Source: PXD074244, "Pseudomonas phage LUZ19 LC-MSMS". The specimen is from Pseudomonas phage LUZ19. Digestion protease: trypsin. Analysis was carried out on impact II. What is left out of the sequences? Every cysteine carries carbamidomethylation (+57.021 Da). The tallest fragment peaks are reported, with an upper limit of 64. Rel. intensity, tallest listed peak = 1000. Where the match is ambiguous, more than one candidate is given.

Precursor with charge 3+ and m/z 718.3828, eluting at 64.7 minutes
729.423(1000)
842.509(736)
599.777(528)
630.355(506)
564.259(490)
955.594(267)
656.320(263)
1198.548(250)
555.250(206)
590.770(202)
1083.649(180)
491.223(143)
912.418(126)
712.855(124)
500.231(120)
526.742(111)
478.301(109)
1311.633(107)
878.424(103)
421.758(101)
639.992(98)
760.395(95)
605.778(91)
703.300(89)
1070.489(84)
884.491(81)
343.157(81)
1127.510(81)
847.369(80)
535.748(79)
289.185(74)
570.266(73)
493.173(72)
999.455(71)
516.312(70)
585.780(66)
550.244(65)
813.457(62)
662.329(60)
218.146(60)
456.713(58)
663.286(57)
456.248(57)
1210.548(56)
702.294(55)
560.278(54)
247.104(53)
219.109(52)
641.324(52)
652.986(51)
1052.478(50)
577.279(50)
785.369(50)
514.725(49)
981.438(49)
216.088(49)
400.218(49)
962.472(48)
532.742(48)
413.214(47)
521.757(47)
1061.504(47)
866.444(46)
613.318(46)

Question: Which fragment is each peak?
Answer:
y3 +AAK 289.185
y5 +NL 516.312
y6 +N 630.355
y7 +V 729.423
y8 +L 842.509
y8^2 421.758
y9 +L 955.594
y9^2 478.301
y11 +GA 1083.649
b8 912.418
b8^2 456.713
b9 +S 999.455
b9^2 500.231
b10 +A 1070.489
b10^2 535.748
b11 +G 1127.510
b11^2 564.259
b12 +A 1198.548
b12^2 599.777
b13 +L 1311.633
b13^2 656.320
b14^2 +L 712.855
b9-18 981.438
b9-18^2 491.223
b10-18 1052.478
b10-18^2 526.742
b11-18^2 555.250
b12-18^2 590.770
int(NNLA) 413.214

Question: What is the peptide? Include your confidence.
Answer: GVVEHDFQSAGALLVNNLAAK, 0.99

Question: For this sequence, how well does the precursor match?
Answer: Calculated m/z 718.3832 implies an error of -0.5 ppm.

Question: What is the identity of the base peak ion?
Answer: The ion y7 gives the peak at m/z 729.423; it corresponds to the last 7 residues (VNNLAAK), charge 1+.

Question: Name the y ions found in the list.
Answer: y3, y5, y6, y7, y8, y9 and y11.